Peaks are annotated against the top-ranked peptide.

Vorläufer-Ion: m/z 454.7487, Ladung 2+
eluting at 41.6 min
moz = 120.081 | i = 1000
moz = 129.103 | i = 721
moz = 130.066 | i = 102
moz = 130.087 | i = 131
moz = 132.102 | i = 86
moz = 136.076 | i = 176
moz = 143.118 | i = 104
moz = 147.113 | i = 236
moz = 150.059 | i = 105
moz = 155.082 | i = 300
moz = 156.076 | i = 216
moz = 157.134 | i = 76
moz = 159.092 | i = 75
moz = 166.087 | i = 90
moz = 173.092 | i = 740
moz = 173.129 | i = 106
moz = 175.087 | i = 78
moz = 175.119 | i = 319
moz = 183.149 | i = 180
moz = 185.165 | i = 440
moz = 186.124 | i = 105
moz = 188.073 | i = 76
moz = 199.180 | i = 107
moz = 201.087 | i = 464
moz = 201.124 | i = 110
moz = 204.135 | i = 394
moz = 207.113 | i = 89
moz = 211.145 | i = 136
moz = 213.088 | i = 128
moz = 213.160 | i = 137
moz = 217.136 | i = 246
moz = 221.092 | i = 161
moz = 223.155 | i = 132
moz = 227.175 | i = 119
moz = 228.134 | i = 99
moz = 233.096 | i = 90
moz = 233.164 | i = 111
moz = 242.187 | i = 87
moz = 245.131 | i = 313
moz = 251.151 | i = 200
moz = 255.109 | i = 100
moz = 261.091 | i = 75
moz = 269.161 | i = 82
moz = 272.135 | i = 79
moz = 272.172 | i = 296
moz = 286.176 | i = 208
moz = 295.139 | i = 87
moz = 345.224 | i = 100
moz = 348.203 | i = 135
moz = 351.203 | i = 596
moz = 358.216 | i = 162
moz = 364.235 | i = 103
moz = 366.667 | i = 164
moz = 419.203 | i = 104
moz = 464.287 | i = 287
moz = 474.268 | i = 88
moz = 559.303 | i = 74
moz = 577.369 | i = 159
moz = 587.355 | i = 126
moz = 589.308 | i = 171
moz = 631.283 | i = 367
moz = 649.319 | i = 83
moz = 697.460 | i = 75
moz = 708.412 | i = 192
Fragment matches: 120.081 -> imm. F | 129.103 -> y1-H2O | 130.087 -> y1-NH3 | 147.113 -> y1 | 173.092 -> a2 | 186.124 -> y2-H2O | 201.087 -> b2 | 204.135 -> y2 | 351.203 -> y3 | 358.216 -> int MLL | 464.287 -> y4 | 577.369 -> y5 | 708.412 -> y6
Peptide candidates:
1. AEMLLFGK (0.99)
Modified residues: none
Formula: C42H69N9O11S
Monoisotopic mass: 907.4837 Da
Error: -1.0 ppm
Bond coverage: 6 of 7
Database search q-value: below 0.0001
Neutral mass: 907.483 Da
Residues the ladder does not order: A1-E2

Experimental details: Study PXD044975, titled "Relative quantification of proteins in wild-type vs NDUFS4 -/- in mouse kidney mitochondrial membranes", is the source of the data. Organism: Mus musculus. Sample details: material: kidney mitochondrial membranes; genotype: Ndufs4 knockout (-/-); health: Leigh syndrome model; time: age 4-5 weeks. Digestion enzyme: trypsin. Run on Q Exactive HF, fragmented with HCD.